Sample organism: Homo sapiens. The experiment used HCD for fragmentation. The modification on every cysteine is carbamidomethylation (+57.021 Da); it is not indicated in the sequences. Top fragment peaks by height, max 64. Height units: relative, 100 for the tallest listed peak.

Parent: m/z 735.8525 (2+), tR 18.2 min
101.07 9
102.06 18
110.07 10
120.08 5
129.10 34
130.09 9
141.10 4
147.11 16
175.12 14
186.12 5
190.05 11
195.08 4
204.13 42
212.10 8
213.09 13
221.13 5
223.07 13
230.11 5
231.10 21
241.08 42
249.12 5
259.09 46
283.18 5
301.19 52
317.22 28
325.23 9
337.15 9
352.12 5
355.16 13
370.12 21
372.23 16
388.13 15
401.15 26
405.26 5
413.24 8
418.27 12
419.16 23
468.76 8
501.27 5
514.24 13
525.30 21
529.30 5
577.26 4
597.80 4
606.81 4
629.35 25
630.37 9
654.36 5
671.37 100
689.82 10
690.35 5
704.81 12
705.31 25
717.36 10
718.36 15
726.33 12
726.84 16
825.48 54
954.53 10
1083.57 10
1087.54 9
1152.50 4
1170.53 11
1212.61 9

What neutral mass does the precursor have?
Applying (m/z − 1.00728) × 2 yields 1469.690 Da.

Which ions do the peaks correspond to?
102.06: a1 | 129.10: y1-H2O | 130.09: y1-NH3 | 147.11: y1 | 186.12: y2-H2O | 204.13: y2 | 231.10: a2 | 241.08: b2-H2O | 259.09: b2 | 283.18: y3-H2O | 301.19: y3 | 325.23: int(PVK) | 355.16: int(EAPG) | 370.12: b3-H2O | 372.23: y4 | 388.13: b3 | 413.24: y8++ | 468.76: y9-H2O++ | 501.27: y5 | 525.30: int(PVKEA) | 597.80: y11-H2O++ | 606.81: y11++ | 629.35: y6 | 726.84: parent-H2O++ | 825.48: y8 | 954.53: y9 | 1083.57: y10 | 1152.50: b10-H2O | 1170.53: b10 | 1212.61: y11

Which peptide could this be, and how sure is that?
EEEEEPVKEAPGK
Estimated confidence: 99%
Not ruled out: none

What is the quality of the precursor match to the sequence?
Since the calculated m/z is 735.8516, the error works out to +1.3 ppm.

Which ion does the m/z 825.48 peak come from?
The peak at m/z 825.48 comes from y8, that is, the last 8 residues (PVKEAPGK), charge 1+.

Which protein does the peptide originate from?
Nucleolin (NCL, P19338), residues 267 to 279.